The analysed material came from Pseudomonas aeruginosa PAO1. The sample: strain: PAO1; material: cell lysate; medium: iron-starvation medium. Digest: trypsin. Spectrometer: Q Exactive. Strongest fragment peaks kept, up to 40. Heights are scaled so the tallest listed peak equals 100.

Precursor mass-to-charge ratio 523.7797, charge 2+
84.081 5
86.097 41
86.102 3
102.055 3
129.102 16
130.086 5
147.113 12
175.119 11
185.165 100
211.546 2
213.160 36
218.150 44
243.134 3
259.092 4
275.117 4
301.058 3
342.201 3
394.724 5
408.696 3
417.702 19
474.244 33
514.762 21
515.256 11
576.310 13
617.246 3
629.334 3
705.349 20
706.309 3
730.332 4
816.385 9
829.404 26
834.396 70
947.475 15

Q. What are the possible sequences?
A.
- VLEESRDAK | firm, 99%

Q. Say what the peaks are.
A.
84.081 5 Imm-K-NH3
86.097 41 Imm-L/I
86.102 3 none
102.055 3 Imm-E
129.102 16 y1-H2O
130.086 5 y1-NH3
147.113 12 y1
175.119 11 none
185.165 100 a2
211.546 2 none
213.160 36 b2
218.150 44 y2
243.134 3 int(LE)
259.092 4 int(EE)
275.117 4 none
301.058 3 none
342.201 3 b3
394.724 5 none
408.696 3 y7-H2O^2
417.702 19 y7^2
474.244 33 y8^2
514.762 21 none
515.256 11 none
576.310 13 y5
617.246 3 none
629.334 3 none
705.349 20 y6
706.309 3 none
730.332 4 none
816.385 9 y7-H2O
829.404 26 b7
834.396 70 y7
947.475 15 y8

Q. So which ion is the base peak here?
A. At m/z 185.165: a2, corresponding to the first 2 residues (VL), charge 1+, minus CO.

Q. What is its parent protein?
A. Agmatine deiminase (aguA, Q9I6J9), residues 252 to 260.